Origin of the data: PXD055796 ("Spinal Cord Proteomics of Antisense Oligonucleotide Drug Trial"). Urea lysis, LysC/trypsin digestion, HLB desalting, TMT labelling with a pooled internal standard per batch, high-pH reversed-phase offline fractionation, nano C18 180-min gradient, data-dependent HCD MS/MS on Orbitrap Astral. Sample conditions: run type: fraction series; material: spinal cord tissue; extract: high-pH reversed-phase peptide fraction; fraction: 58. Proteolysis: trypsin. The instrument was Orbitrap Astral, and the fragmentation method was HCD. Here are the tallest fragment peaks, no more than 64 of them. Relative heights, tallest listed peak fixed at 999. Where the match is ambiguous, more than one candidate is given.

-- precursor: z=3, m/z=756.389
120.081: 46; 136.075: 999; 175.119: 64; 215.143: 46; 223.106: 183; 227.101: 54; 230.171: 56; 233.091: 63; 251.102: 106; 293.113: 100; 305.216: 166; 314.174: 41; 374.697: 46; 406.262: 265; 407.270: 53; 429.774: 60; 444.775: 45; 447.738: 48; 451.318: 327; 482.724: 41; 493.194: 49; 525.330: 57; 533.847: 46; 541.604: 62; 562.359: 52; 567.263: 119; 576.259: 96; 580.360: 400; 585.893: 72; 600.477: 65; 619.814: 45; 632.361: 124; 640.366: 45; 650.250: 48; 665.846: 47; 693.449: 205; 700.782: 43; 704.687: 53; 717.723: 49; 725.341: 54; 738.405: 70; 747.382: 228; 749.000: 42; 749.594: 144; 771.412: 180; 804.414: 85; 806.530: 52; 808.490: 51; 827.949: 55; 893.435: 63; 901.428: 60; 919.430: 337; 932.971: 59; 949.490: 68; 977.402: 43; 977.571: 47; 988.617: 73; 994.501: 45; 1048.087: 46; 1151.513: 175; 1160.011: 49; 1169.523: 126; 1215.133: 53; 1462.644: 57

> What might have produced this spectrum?
1. (+304.21)-TPEDGDYSYEIIEK(+304.21), 99%

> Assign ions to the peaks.
Imm-Y: 136.075
int YS-CO: 223.106
int PE: 227.101
int YS-H2O: 233.091
int YS: 251.102
int YE: 293.113
tag ion: 305.216
b1: 406.262
y1: 451.318
y2-H2O: 562.359
y2: 580.360
b3: 632.361
y3: 693.449
b4: 747.382
b5: 804.414
y4: 806.530
b6-H2O: 901.428
b6: 919.430
b8-H2O: 1151.513
b8: 1169.523

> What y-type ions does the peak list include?
y1, y2, y3 and y4.